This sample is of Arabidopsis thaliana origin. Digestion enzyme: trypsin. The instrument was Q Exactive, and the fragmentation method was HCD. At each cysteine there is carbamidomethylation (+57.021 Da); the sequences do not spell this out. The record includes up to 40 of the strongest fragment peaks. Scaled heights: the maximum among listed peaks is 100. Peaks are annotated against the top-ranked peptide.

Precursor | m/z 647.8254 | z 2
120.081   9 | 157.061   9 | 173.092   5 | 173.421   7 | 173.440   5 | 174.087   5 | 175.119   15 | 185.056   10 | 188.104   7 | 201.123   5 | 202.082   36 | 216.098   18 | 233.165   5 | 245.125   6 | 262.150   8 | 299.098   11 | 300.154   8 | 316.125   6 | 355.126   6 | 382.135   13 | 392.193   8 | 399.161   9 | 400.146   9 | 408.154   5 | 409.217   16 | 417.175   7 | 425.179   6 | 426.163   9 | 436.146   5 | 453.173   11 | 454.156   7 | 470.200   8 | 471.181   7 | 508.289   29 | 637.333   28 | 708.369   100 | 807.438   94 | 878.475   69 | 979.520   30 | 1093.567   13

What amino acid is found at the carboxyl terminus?
R (arginine).

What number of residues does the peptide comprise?
Peptide length = 12 residues.

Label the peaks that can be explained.
175.119 -> y(1) +R, 262.150 -> y(2) +S, 409.217 -> y(3) +F, 508.289 -> y(4) +V, 637.333 -> y(5) +E, 708.369 -> y(6) +A, 807.438 -> y(7) +V, 878.475 -> y(8) +A, 979.520 -> y(9) +T, 1093.567 -> y(10) +N, 202.082 -> b(2) +SN, 316.125 -> b(3) +N, 417.175 -> b(4) +T, 245.125 -> y(2)-NH3, 392.193 -> y(3)-NH3, 185.056 -> b(2)-NH3, 299.098 -> b(3)-NH3, 399.161 -> b(4)-H2O, 400.146 -> b(4)-NH3, 470.200 -> b(5)-H2O, 471.181 -> b(5)-NH3, 174.087 -> a(2), 173.092 -> int TA, 188.104 -> int NT-CO, 216.098 -> int NT, 300.154 -> int VAE, 120.081 -> imm(F)

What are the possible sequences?
#1 SNNTAVAEVFSR | 0.99

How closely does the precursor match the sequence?
The calculated m/z equals 647.8229; accordingly, the error equals +3.8 ppm.

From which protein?
Tubulin alpha-5 chain (TUBA5, B9DHQ0), residues 379 to 390; it is shared, with other genes numbering 3.

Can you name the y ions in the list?
y1, y2, y3, y4, y5, y6, y7, y8, y9 and y10.